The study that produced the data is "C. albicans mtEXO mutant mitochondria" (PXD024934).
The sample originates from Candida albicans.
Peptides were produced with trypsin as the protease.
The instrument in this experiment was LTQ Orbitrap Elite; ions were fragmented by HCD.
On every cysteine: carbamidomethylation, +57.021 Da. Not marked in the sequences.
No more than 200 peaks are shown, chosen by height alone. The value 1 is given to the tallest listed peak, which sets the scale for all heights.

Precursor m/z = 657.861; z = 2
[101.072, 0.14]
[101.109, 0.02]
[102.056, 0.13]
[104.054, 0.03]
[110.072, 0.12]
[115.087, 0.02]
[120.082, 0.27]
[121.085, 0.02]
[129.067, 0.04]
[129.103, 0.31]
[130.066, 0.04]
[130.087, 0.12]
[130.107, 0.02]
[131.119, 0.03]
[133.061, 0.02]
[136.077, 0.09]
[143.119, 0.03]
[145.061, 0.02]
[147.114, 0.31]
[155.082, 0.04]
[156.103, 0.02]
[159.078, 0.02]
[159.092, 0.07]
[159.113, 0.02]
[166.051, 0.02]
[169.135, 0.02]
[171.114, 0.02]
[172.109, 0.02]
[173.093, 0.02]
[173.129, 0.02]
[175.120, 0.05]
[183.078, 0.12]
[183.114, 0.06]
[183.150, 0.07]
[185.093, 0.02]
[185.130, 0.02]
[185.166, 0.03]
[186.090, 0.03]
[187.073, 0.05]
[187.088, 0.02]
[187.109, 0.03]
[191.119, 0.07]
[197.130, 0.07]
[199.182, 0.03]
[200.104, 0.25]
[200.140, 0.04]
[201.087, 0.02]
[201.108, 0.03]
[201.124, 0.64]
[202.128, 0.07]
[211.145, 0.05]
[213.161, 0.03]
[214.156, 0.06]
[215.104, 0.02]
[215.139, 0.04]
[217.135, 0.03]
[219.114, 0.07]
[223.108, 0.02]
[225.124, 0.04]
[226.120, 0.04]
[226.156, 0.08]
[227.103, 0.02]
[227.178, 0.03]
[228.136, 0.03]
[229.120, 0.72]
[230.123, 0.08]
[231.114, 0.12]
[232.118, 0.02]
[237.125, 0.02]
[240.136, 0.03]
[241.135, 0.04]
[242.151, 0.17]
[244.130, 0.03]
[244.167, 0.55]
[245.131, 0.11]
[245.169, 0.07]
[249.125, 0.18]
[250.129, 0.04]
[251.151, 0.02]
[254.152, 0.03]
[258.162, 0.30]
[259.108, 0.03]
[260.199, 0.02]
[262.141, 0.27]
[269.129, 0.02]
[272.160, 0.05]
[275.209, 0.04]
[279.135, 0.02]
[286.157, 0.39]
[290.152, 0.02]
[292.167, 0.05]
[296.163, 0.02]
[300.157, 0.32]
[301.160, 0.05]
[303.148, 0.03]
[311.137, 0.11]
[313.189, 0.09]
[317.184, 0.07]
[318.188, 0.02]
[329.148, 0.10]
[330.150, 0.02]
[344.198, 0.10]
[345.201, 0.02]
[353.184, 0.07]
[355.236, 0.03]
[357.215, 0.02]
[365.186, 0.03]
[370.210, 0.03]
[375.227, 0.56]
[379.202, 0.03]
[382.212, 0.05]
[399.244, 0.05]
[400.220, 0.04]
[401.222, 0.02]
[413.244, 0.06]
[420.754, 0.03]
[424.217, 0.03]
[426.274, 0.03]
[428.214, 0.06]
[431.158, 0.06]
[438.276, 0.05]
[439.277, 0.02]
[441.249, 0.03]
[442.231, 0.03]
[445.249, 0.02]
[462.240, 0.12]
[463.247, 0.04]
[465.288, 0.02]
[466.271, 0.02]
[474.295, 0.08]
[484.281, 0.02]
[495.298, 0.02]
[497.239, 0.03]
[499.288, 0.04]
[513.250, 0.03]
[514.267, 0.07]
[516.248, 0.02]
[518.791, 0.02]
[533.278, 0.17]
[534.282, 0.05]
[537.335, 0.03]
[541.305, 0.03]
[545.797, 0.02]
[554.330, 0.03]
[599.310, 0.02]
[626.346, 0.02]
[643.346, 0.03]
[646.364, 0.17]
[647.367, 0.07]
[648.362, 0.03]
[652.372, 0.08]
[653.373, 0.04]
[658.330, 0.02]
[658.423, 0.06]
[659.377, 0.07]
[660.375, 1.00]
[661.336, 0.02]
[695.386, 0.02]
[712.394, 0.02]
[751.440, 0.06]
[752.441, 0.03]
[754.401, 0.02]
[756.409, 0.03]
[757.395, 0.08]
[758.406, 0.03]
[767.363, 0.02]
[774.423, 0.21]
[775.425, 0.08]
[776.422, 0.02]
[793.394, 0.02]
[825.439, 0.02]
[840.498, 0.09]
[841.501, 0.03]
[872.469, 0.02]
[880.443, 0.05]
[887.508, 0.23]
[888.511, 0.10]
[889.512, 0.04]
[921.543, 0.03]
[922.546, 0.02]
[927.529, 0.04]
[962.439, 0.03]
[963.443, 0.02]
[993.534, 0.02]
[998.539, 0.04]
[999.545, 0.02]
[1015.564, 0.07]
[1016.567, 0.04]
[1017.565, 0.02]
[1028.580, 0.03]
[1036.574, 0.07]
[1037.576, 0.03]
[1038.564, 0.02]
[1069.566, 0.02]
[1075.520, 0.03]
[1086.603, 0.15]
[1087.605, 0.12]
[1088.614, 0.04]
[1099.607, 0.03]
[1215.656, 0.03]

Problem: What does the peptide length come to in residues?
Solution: 12 amino acid residues.

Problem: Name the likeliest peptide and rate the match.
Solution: VEAQLQLASMPK, probability 99%

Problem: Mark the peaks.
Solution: y1+ = 147.114; y2+ = 244.167; y4+ = 462.240; y5+ = 533.278; y6+ = 646.364; y7+ = 774.423; y8+ = 887.508; y9+ = 1015.564; y10+ = 1086.603; y11+ = 1215.656; b2+ = 229.120; b3+ = 300.157; b4+ = 428.214; b5+ = 541.305; y1-H2O+ = 129.103; y1-NH3+ = 130.087; y2-H2O+ = 226.156; y5-NH3+ = 516.248; y7-H2O+ = 756.409; y7-NH3+ = 757.395; y7-NH3++ = 379.202; y9-NH3+ = 998.539; a2+ = 201.124; a3+ = 272.160; a4+ = 400.220; internal-EAQ-H2O = 311.137; internal-AQL = 313.189; internal-EAQ = 329.148; internal-LQL = 355.236; internal-QLQ = 370.210; internal-LQLA = 426.274; internal-AQLQ = 441.249; internal-EAQL = 442.231; immonium Q = 101.072; immonium K = 101.109; immonium E = 102.056; immonium M = 104.054; y1-H2O+ iso1 = 130.107; a2+ iso1 = 202.128; b2+ iso1 = 230.123; y2+ iso1 = 245.169; b3+ iso1 = 301.160; internal-EAQ iso1 = 330.150; a4+ iso1 = 401.222; y4+ iso1 = 463.247; y5+ iso1 = 534.282; y6+ iso1 = 647.367; y7+ iso1 = 775.425; y7+ iso2 = 776.422; y8+ iso1 = 888.511; y8+ iso2 = 889.512; y9-NH3+ iso1 = 999.545; y9+ iso1 = 1016.567; y9+ iso2 = 1017.565; y10+ iso1 = 1087.605; y10+ iso2 = 1088.614

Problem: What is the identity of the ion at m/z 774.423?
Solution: Peak m/z 774.423 -> y7+: the last 7 residues (QLASMPK), charge 1+.

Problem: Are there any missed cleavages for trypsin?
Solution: There are none.

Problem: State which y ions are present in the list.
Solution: y1, y2, y4, y5, y6, y7, y8, y9, y10 and y11.

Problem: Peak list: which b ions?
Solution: b2, b3, b4 and b5.